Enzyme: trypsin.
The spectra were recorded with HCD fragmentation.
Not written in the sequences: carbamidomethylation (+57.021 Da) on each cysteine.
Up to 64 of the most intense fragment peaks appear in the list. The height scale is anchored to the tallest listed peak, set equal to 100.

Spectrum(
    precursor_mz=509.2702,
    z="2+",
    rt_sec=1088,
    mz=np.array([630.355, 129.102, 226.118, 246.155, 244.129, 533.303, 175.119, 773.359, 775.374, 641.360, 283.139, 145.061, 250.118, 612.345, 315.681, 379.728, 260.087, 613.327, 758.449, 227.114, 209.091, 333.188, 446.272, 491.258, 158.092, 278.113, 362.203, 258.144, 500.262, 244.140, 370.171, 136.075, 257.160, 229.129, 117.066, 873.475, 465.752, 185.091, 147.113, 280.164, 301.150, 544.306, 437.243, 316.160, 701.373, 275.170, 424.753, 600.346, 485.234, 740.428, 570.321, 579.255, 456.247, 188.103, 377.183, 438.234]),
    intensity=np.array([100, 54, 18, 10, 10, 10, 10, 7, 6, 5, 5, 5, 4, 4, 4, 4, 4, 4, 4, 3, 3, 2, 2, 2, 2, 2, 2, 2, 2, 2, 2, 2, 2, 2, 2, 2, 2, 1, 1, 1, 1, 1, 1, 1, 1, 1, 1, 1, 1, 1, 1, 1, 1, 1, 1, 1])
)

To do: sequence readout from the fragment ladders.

A neutral mass of 1016.526 Da follows from the precursor at m/z 509.2702 with charge 2+.

y series read C-terminus first; origin at water plus a proton (19.018):
y1 175.119: +156.101 = R
y2 246.155: +71.036 = A
y3 333.188: +87.033 = S
y4 446.272: +113.084 = L/I
y5 533.303: +87.031 = S
y6 630.355: +97.052 = P
y7 758.449: +128.094 = K
y8 873.475: +115.026 = D
From the last y ion up to MH+: 144.06 = a gap (could be G + S, in either order)

b ladder, read from the N-terminal end, beginning with a proton (1.007):
b2 145.061: +144.054 = a gap (could be G + S, in either order)
b3 260.087: +115.026 = D
b5 485.234: +225.147 = a gap (could be K + P, in either order)

Sequence with mass gaps: [144.054 Da]DKPSLSAR. Any L could be I.

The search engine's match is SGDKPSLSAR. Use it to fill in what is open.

144.054 = SG (calculated 144.053)
The peptide's calculated mass is 1016.525 Da.

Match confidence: very strong
Peak labels:
630.355 → y6
246.155 → y2
244.129 → DK internal
533.303 → y5
175.119 → y1
145.061 → b2
612.345 → y6-H2O
315.681 → y6++
379.728 → y7++
260.087 → b3
613.327 → y6-NH3
758.449 → y7
333.188 → y3
446.272 → y4
158.092 → y1-NH3
500.262 → precursor-H2O++
370.171 → b4-H2O
229.129 → y2-NH3
117.066 → a2
873.475 → y8
465.752 → y9++
185.091 → PS internal
301.150 → GDK internal
437.243 → y8++
316.160 → y3-NH3
485.234 → b5
456.247 → PSLSA internal